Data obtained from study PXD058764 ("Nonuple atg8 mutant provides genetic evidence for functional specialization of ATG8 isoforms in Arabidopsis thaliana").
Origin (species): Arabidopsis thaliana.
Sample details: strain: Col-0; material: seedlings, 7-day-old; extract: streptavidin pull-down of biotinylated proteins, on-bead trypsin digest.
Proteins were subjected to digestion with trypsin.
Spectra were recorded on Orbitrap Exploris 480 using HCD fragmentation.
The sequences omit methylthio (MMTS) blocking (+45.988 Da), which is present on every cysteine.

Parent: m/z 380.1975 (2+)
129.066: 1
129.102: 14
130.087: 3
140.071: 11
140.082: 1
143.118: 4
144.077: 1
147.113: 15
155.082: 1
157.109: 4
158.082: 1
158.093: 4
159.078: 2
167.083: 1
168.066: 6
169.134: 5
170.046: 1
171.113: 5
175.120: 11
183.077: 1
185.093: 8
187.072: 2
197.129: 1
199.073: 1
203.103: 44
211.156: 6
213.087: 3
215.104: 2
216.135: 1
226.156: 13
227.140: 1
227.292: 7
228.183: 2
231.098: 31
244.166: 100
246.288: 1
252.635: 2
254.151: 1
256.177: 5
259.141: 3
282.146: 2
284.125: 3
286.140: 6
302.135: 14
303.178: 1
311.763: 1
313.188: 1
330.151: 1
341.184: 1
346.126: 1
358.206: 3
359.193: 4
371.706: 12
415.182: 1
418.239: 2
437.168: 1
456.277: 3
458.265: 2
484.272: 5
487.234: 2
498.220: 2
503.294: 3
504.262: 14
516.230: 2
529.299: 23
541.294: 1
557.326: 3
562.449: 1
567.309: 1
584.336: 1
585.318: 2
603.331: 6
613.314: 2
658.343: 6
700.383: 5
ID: TEAVDPK
ID confidence: 0.99
Alternatives: nothing close
PTMs: none; Molecular formula: C32H54N8O13; Mass error: -0.8 ppm; Bond coverage: 6 of 6; Residues whose order the peaks leave open: none
Ions assigned: 244.166 is y2; 203.103 is a2; 231.098 is b2; 529.299 is y5; 147.113 is y1; 129.102 is y1-H2O; 302.135 is b3; 226.156 is y2-H2O; 658.343 is y6; 286.140 is int. AVD; 171.113 is int. AV; 143.118 is int. AV-CO; 359.193 is y3; 284.125 is b3-H2O; 130.087 is y1-NH3; 213.087 is b2-H2O; 215.104 is int. VD; 498.220 is b5-H2O; 458.265 is y4; 516.230 is b5; 341.184 is y3-H2O; 227.140 is y2-NH3; 415.182 is int. EAVD